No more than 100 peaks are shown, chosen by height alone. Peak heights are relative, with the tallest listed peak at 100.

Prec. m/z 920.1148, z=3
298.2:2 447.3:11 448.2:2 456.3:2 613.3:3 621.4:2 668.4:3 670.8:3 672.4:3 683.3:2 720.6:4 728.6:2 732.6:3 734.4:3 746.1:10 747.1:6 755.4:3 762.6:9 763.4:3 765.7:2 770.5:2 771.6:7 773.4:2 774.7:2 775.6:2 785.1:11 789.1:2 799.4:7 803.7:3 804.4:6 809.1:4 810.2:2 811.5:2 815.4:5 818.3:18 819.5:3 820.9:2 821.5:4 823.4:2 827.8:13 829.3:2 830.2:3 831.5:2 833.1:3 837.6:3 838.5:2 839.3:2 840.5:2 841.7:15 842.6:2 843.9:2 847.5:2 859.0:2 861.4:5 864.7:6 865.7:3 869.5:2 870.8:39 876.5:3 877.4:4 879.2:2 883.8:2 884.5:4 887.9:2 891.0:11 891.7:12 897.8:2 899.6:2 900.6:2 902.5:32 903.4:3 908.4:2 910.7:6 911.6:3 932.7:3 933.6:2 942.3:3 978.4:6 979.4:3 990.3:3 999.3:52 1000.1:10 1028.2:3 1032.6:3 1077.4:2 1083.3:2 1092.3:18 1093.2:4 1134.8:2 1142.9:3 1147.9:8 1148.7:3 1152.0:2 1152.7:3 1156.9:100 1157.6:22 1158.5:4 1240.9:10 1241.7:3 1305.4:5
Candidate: AIRDSERQGKAQVEIVTDGEEPAEM
Probability: 0.99
Other contenders: nothing close
Matched intensity: 48%
Bond coverage: 11 of 24
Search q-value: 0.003
Observed mass: 2757.323 Da
Cleavage: one end was not made by the enzyme
Fragment ions: 447.3 (y4); 448.2 (y4 13C); 672.4 (b6); 720.6 (b13^2); 762.6 (y7 or y21-H2O^3); 785.1 (b14^2); 827.8 (b23^3); 841.7 (b15^2); 870.8 (b24^3); 877.4 (y8); 891.0 (b16^2); 978.4 (y9); 979.4 (y9 13C); 999.3 (b18^2); 1077.4 (y10); 1092.3 (b20^2); 1156.9 (b21^2); 1240.9 (b23^2)

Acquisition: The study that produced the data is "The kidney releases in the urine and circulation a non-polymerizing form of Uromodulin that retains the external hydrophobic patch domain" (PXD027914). Species sampled: Homo sapiens. Sample details: method: Orbitrap Fusion Lumos, chymotrypsin digest, CID. The sample was digested using chymotrypsin. Fragmentation method: CID. MS2 resolution: low (0.5 m/z tolerance).